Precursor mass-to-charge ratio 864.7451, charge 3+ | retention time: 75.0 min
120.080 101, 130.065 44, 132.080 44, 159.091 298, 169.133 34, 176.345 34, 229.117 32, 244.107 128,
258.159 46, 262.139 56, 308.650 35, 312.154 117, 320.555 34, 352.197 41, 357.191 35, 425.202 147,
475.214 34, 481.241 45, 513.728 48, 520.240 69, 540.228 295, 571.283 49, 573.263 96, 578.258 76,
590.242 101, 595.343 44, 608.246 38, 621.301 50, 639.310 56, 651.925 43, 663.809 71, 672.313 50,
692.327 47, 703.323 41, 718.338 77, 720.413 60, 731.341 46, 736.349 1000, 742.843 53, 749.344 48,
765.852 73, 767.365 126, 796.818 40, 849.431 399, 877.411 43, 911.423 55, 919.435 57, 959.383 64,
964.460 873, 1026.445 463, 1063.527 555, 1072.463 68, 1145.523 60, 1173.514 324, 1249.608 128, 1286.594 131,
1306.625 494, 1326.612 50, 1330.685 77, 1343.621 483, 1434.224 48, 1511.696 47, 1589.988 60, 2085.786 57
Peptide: TIHEGTGAGSDFLGWVDLPVDYDK [99%]
Modified residues: none | Precursor error: -1.7 ppm | Intensity explained: 81% | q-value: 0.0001 | Neutral mass: 2591.213 Da
What each peak is: y2 262.139 | y3 425.202 | y4 540.228 | y6 736.349 | y7 849.431 | y8 964.460 | y9 1063.527 | y10 1249.608 | y11 1306.625 | b3 352.197 | b4 481.241 | b6 639.310 | b8 767.365 | b10 911.423 | b11 1026.445 | b11²⁺ 513.728 | b12 1173.514 | b13 1286.594 | b14 1343.621 | b14²⁺ 672.313 | y6-H2O 718.338 | b6-H2O 621.301 | b12-H2O²⁺ 578.258 | b15-H2O 1511.696 | a12 1145.523 | internal-DL 229.117 | internal-GW 244.107 | internal-PVD 312.154 | internal-LGW 357.191 | internal-PVDY 475.214 | internal-PVDYD 590.242 | imm. F 120.080 | imm. W 159.091

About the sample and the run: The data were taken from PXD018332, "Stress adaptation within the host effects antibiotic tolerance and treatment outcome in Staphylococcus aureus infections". Origin (species): Staphylococcus aureus. Experimental condition: extract: insoluble protein fraction, trypsin digest. The peptides come from proteins digested with trypsin. MS used: Q Exactive.